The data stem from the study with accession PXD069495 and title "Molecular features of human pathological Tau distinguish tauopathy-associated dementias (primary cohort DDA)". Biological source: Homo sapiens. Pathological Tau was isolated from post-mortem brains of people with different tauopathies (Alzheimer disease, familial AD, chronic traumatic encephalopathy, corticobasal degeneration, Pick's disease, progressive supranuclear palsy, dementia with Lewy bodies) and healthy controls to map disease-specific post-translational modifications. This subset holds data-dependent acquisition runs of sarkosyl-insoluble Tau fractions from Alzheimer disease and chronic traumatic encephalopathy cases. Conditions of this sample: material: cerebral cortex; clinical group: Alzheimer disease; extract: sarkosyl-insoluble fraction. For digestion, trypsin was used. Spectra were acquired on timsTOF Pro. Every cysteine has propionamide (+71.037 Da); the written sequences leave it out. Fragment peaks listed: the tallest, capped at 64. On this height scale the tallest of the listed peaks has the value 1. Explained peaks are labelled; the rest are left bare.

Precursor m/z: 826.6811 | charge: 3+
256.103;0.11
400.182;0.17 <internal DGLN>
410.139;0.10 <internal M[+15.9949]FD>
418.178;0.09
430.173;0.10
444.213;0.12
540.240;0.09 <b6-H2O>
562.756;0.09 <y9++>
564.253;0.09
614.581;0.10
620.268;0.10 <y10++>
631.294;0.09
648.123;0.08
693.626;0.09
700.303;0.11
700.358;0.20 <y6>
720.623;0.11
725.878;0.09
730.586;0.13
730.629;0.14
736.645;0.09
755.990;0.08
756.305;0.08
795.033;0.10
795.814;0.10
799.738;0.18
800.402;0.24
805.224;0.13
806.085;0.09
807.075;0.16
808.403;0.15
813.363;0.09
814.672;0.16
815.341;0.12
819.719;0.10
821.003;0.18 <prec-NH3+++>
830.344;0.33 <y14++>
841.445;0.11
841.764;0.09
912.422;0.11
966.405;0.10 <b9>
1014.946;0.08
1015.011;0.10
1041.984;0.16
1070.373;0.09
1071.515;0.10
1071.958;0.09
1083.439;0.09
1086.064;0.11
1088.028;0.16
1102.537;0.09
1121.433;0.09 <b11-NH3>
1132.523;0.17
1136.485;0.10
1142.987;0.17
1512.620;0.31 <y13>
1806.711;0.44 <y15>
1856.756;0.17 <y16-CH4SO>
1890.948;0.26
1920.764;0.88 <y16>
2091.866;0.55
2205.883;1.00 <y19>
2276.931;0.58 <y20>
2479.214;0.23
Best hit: NSADGLNM[+15.9949]FDGTDSCYFHSGPR
Est. probability: 0.90
Mods: oxidation on M8
Molecular formula: C103H148N30O38S2
Precursor mass error: +8.2 ppm
Share of listed intensity explained: 44%
Protein match: 1,4-alpha-glucan-branching enzyme (GBE1, Q04446)
Observed mass: 2477.021 Da
Order taken from the database: N1-S2, D4-L6, D10-T12, S14-Y16, F17-R22